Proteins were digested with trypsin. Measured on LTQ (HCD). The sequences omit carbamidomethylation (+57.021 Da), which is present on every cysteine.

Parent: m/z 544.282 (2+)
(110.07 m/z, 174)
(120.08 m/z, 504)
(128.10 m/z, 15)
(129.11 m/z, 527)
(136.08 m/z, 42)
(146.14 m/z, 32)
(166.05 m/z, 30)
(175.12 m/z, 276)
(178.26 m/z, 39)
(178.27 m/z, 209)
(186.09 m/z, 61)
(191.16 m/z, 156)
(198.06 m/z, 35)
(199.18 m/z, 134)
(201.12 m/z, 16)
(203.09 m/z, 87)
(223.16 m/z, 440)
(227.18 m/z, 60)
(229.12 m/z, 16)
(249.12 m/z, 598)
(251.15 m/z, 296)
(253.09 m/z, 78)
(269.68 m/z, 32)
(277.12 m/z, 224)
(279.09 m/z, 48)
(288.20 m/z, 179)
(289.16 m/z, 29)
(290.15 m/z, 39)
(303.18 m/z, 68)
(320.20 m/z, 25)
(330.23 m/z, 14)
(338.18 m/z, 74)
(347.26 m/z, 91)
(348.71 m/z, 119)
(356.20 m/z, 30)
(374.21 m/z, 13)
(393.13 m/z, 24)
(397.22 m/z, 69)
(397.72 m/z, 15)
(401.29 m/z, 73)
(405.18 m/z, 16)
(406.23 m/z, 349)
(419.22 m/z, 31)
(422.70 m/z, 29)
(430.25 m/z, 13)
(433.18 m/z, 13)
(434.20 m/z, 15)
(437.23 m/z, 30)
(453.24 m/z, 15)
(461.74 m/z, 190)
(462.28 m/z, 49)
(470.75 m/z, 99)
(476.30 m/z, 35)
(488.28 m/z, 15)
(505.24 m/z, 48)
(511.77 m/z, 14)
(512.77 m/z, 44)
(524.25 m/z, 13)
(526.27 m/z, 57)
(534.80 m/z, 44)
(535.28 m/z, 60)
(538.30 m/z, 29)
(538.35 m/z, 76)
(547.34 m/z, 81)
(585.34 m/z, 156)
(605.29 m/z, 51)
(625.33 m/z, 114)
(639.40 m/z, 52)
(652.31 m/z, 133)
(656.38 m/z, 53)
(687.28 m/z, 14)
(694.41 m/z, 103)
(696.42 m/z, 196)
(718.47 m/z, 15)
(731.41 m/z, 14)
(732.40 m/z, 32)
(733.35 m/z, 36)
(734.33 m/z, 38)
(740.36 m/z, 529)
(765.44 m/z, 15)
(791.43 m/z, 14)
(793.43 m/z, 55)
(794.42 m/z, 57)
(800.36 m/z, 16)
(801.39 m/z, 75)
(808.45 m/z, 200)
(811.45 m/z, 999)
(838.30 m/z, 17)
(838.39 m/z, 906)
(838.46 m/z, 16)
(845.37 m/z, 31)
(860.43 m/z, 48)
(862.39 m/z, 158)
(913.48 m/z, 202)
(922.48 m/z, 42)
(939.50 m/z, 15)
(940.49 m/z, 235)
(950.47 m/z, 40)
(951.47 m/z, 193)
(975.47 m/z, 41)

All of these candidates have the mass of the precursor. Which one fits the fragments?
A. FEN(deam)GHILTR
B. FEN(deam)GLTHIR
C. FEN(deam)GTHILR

Option C, FEN(deam)GTHILR. Series b and y, matched ions: 10 for A, 12 for B and 16 for C.

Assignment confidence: high
Peak labels: 110.07 is imm H, 120.08 is imm F, 175.12 is y1+, 199.18 is internal-IL-CO, 223.16 is internal-HI-CO, 227.18 is internal-IL, 249.12 is a2+, 251.15 is internal-HI, 269.68 is y4++, 277.12 is b2+, 288.20 is y2+, 320.20 is y5++, 348.71 is y6++, 397.22 is y7-H2O++, 397.72 is y7-NH3++, 401.29 is y3+, 406.23 is y7++, 461.74 is y8-H2O++, 470.75 is y8++, 535.28 is precursor-H2O++, 538.35 is y4+, 639.40 is y5+, 687.28 is b6+, 696.42 is y6+, 793.43 is y7-H2O+, 794.42 is y7-NH3+, 800.36 is b7+, 811.45 is y7+, 922.48 is y8-H2O+, 940.49 is y8+